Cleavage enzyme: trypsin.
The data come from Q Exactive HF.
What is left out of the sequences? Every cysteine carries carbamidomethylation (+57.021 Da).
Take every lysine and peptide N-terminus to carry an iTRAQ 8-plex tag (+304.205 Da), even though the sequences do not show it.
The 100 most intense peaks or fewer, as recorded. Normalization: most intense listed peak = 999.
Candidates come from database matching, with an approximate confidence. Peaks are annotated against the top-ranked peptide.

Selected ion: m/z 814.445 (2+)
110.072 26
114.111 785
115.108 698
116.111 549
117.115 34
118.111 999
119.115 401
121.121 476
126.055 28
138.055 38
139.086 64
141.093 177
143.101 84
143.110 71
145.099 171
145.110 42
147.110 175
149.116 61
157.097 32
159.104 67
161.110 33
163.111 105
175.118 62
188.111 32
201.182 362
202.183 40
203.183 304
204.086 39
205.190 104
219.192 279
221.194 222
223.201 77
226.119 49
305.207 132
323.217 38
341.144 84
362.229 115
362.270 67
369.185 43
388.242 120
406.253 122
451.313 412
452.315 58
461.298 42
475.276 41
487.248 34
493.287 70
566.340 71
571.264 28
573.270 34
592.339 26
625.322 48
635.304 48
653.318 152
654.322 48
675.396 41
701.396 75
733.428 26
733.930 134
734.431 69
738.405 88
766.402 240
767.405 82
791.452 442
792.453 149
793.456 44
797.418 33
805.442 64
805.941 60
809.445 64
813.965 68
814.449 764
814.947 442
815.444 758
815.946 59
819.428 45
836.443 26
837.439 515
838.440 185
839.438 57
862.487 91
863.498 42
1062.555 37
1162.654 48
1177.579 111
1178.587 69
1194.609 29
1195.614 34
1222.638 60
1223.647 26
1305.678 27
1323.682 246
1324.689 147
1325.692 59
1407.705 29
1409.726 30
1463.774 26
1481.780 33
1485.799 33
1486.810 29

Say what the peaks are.
114.111: tag reporter; 115.108: tag reporter; 116.111: tag reporter; 117.115: tag reporter; 118.111: tag reporter; 119.115: tag reporter; 121.121: tag reporter; 341.144: int PQD; 406.253: b1; 451.313: y1; 452.315: y1 13C; 475.276: b2-H2O; 493.287: b2; 566.340: y2; 625.322: a3; 635.304: b3-H2O; 653.318: b3; 654.322: b3 13C; 738.405: a4; 766.402: b4; 767.405: b4 13C; 791.452: y4; 792.453: y4 13C; 793.456: y4 13C2; 805.442: parent-H2O++; 805.941: parent-H2O++ 13C; 809.445: a5; 814.449: parent++; 814.947: parent++ 13C; 815.444: parent++ 13C2; 815.946: parent++ 13C3; 819.428: b5-H2O; 837.439: b5; 838.440: b5 13C; 839.438: b5 13C2; 862.487: y5; 1062.555: b7; 1177.579: b8; 1178.587: b8 13C; 1222.638: y8; 1223.647: y8 13C

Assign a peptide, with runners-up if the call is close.
TSCLAPQDK
Chance of being right: 0.99

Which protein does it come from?
Alpha 2 macroglobulin (C7M84_018195, A0A423SI55), residues 150 to 158.

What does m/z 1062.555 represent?
At m/z 1062.555 the ion is b7, which denotes the first 7 residues (TSCLAPQ), charge 1+.

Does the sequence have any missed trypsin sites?
There are none.